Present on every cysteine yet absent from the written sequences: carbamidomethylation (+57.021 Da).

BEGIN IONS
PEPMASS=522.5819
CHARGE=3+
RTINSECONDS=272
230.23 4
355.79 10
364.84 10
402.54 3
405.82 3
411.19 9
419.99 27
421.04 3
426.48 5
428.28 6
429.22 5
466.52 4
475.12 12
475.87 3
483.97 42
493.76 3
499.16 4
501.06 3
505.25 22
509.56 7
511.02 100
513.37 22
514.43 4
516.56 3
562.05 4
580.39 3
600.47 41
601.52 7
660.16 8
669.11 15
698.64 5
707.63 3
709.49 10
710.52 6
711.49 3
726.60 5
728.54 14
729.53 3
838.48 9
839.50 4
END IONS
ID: NDK(+6.02)SEEEQSSSSVK(+6.02)
Chance of being right: 99%
Modifications: a heavy SILAC label on K3 and a heavy SILAC label on K14
Formula: C48[13C]12H100N18O30
Monoisotopic mass: 1564.7255 Da
Precursor error: -1.1 ppm
Share of listed intensity explained: 51%
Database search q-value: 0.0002
Protein match: Heterogeneous nuclear ribonucleoproteins C1/C2 (HNRNPC, P07910)
Taxon: Homo sapiens
Neutral mass: 1564.724 Da
Peak annotations: b2 = 230.23 | y7++ = 364.84 | b7++ = 419.99 | y4 = 426.48 | b8++ = 483.97 | y5 = 513.37 | y5 isotope = 514.43 | b5 = 580.39 | y6 = 600.47 | y6 isotope = 601.52 | y12-H2O++ = 660.16 | y12++ = 669.11 | b13++ = 707.63 | b6 = 709.49 | y13++ = 726.60 | y7 = 728.54 | y7 isotope = 729.53 | b7 = 838.48

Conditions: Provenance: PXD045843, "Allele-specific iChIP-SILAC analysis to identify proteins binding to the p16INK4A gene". Taxon: Homo sapiens. Sample details: strain: HCT116; material: cells; treatment: anti-FLAG immunoprecipitation (iChIP of p16INK4A locus). Enzymatic digestion was performed using trypsin. Which instrument and fragmentation? LTQ Orbitrap Velos and CID. MS2 resolution: low (0.5 m/z tolerance).